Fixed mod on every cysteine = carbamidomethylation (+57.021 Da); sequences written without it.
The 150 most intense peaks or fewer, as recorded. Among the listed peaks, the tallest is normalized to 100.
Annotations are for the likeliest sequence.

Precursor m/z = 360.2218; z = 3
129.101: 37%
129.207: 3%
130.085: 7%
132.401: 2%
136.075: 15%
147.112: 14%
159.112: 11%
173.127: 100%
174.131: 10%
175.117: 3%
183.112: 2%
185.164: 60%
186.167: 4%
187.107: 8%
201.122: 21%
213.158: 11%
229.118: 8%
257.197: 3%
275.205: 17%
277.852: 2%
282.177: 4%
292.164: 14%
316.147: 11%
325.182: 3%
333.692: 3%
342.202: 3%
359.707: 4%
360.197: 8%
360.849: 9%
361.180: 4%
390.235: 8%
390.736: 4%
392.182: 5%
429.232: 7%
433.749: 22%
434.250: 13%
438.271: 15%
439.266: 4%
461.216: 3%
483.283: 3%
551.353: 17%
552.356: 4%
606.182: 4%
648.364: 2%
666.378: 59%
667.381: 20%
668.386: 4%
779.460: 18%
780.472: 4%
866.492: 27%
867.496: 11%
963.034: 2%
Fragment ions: {"147.112": "y1", "275.205": "y2", "438.271": "y3", "551.353": "y4", "666.378": "y5", "333.692": "y5++", "779.460": "y6", "390.235": "y6++", "866.492": "y7", "433.749": "y7++", "483.283": "y8++", "213.158": "b2", "129.101": "y1-H2O", "130.085": "y1-NH3", "257.197": "y2-H2O", "648.364": "y5-H2O", "325.182": "y5-NH3++", "282.177": "b3-H2O", "185.164": "a2", "159.112": "internal VS-CO", "173.127": "internal SL-CO", "183.112": "internal SL-H2O", "187.107": "internal VS", "201.122": "internal SL", "229.118": "internal LD", "292.164": "internal YK", "316.147": "internal SLD", "342.202": "internal LDL", "392.182": "internal DLY", "429.232": "internal SLDL", "136.075": "imm Y", "174.131": "internal SL-CO isotope", "186.167": "a2 isotope", "390.736": "y6++ isotope", "434.250": "y7++ isotope", "552.356": "y4 isotope", "667.381": "y5 isotope", "668.386": "y5 2nd isotope", "867.496": "y7 isotope"}
Match: LVSLDLYKK [almost certain, 99%]
Formula: C51H87N11O14
Calculated monoisotopic mass: 1077.6434 Da
Matched intensity: 92%
Backbone bonds with an ion: 8 of 8
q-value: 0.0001
Species: Caenorhabditis elegans
Measured neutral mass: 1077.644 Da
Order taken from the database: none

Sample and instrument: Biological source: Caenorhabditis elegans. Sample conditions: material: embryos; treatment: heat stress (26 °C); extract: GFP-Trap immunoprecipitation. The enzyme used for digestion was trypsin. The fragmentation method was HCD, and the measurements were made on Orbitrap Exploris 480.